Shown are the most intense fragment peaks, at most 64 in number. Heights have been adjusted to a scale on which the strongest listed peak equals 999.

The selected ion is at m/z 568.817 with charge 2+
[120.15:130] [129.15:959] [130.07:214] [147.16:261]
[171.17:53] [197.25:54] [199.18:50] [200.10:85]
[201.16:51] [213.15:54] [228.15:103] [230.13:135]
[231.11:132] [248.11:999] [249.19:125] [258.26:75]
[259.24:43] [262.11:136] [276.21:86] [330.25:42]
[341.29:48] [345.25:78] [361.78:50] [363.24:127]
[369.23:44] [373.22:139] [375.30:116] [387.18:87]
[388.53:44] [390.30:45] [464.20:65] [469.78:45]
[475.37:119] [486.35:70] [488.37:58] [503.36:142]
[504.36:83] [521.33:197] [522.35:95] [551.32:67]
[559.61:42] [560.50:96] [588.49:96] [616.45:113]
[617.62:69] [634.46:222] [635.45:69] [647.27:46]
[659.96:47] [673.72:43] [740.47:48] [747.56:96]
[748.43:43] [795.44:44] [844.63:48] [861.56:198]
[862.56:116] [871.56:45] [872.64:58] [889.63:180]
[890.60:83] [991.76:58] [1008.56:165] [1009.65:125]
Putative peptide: KFNILGTN[Deamidated]TK
Reliability: 99%
PTMs: deamidation on N8; Formula: C51H85N13O16; Theoretical neutral mass: 1135.6237 Da; Share of listed intensity explained: 68%; Bond coverage: 9 of 9; Protein: Signal transducer and activator of transcription 3 (STAT3, P40763); Protein's organism: Homo sapiens; Precursor neutral mass: 1135.619 Da; Order not fixed by the main ion series: none
Peak identities:
[120.15:130][immonium F] [129.15:959][y1-H2O+] [130.07:214][?] [147.16:261][y1+]
[171.17:53][?] [197.25:54][?] [199.18:50][?] [200.10:85][?]
[201.16:51][?] [213.15:54][?] [228.15:103][?] [230.13:135][y2-H2O+]
[231.11:132][?] [248.11:999][y2+ or a2+] [249.19:125][?] [258.26:75][b2-H2O+]
[259.24:43][?] [262.11:136][?] [276.21:86][b2+] [330.25:42][?]
[341.29:48][?] [345.25:78][y3-H2O+] [361.78:50][?] [363.24:127][y3+]
[369.23:44][?] [373.22:139][b3-NH3+] [375.30:116][?] [387.18:87][?]
[388.53:44][?] [390.30:45][b3+] [464.20:65][y4+] [469.78:45][?]
[475.37:119][a4+] [486.35:70][b4-NH3+] [488.37:58][?] [503.36:142][b4+]
[504.36:83][?] [521.33:197][y5+] [522.35:95][?] [551.32:67][?]
[559.61:42][?] [560.50:96][?] [588.49:96][a5+] [616.45:113][b5+]
[617.62:69][?] [634.46:222][y6+] [635.45:69][y6+ iso1] [647.27:46][?]
[659.96:47][?] [673.72:43][?] [740.47:48][?] [747.56:96][y7+]
[748.43:43][y7+ iso1] [795.44:44][?] [844.63:48][?] [861.56:198][y8+]
[862.56:116][y8+ iso1] [871.56:45][b8-H2O+] [872.64:58][b8-NH3+] [889.63:180][b8+]
[890.60:83][b8+ iso1] [991.76:58][?] [1008.56:165][y9+] [1009.65:125][y9+ iso1]

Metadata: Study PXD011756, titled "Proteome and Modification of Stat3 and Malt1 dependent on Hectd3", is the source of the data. Source organism: Homo sapiens. Anti-Flag M2 immunoprecipitation, glycine elution; DTT/iodoacetamide, LysC then trypsin digestion, C18 desalting; self-packed C18 nanoLC 120 min gradient on Orbitrap Fusion, top-speed DDA, HCD ion trap MS/MS; searched for lysine ubiquitination (GG). Experimental condition: strain: HEK293T; material: cells; treatment: no Hectd3 co-transfection; bait: Flag-Stat3 with HA-ubiquitin; extract: anti-Flag immunoprecipitation. The proteins had been digested by trypsin. The spectra come from LTQ FT, and fragmentation was by HCD. Expect fragment mass errors of up to 0.5 m/z.